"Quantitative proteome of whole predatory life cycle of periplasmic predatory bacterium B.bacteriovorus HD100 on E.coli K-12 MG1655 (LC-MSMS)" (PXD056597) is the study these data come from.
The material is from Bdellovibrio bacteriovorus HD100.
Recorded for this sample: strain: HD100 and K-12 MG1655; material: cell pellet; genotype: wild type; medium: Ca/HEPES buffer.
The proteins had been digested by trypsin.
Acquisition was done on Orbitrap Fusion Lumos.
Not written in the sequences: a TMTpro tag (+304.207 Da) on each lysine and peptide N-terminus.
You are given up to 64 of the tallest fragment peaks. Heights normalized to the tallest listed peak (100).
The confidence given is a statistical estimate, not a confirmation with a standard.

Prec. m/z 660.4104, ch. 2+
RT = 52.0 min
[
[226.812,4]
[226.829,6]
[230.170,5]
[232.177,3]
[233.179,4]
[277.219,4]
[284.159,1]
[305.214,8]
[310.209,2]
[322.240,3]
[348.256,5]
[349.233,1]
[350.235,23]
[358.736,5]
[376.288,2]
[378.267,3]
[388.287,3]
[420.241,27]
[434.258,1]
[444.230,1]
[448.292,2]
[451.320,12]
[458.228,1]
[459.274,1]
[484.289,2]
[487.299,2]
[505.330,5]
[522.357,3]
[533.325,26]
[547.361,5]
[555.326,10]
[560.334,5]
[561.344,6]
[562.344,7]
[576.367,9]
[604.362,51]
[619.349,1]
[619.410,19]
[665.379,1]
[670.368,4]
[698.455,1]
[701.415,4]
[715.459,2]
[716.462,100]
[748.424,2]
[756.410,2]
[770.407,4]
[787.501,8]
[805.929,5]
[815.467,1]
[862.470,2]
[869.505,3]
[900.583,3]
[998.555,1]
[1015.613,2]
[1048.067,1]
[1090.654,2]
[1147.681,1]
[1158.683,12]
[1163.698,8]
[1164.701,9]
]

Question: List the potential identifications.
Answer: DLAPPAK
Reliability: confident, 99%

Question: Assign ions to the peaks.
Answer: 716.46 y4 | 604.36 b3 | 420.24 b1 | 533.33 b2 | 619.41 y3 | 451.32 y1 | 576.37 a3 | 787.50 y5 | 305.21 tag ion | 505.33 a2 | 358.74 y4++ | 701.42 b4 | 522.36 y2 | 900.58 y6 | 869.51 b6 | 698.46 y4-H2O

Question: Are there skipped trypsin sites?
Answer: Missed cleavages: none.

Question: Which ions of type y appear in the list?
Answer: y1, y2, y3, y4, y5 and y6.

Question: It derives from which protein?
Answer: TonB-like protein (Bd0180, Q6MRB1), residues 66 to 72.